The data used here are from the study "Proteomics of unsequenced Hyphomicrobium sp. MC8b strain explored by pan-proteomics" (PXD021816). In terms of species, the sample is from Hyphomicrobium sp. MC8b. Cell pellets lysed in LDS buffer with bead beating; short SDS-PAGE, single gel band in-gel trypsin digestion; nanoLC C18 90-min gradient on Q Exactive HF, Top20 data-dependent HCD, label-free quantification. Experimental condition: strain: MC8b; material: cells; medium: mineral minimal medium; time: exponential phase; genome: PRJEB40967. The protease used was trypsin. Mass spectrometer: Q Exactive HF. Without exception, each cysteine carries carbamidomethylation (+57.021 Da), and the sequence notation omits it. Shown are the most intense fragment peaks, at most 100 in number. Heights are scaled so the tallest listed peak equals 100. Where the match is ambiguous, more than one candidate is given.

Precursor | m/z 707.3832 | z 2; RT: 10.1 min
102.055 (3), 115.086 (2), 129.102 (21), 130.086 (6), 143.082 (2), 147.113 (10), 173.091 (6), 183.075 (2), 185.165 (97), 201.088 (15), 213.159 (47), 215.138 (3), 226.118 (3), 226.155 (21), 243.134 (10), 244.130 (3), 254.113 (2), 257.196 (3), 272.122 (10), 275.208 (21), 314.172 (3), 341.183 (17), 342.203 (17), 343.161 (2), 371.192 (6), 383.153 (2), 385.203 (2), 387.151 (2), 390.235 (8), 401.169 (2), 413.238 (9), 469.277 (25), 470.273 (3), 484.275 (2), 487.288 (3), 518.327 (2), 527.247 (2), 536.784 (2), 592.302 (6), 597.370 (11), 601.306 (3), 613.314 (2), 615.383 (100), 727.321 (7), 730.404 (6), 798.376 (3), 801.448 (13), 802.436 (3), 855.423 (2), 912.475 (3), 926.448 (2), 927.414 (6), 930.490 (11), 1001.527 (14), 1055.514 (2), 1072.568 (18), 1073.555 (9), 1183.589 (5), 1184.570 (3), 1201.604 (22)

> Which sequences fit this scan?
VIEAAEADPKDKK, 0.99

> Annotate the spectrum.
102.055 [Imm-E], 115.086 [internal AA-28], 129.102 [y1-18], 130.086 [y1-17], 143.082 [internal AA], 147.113 [y1], 173.091 [internal EA-28], 183.075 [internal EA-18], 185.165 [a2], 201.088 [internal EA], 213.159 [b2], 215.138 [internal IE-28], 226.155 [internal PK], 243.134 [internal IE], 244.130 [internal KD], 254.113 [internal EAA-18], 257.196 [y2-18], 272.122 [internal EAA], 275.208 [y2], 314.172 [internal IEA], 341.183 [internal DPK], 342.203 [b3], 343.161 [internal AAEA], 387.151 [internal AEAD], 390.235 [y3], 401.169 [internal EAAE], 413.238 [b4], 469.277 [internal PKDK], 484.275 [b5], 518.327 [y4], 536.784 [y10^2+], 592.302 [y11-18^2+], 597.370 [y5-18], 601.306 [y11^2+], 613.314 [b6], 615.383 [y5], 730.404 [y6], 801.448 [y7], 912.475 [y8-18], 930.490 [y8], 1001.527 [y9], 1072.568 [y10], 1183.589 [y11-18], 1184.570 [y11-17], 1201.604 [y11]

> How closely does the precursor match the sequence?
Error +0.5 ppm vs. calculated m/z 707.3828.

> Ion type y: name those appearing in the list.
y1, y2, y3, y4, y5, y6, y7, y8, y9, y10 and y11.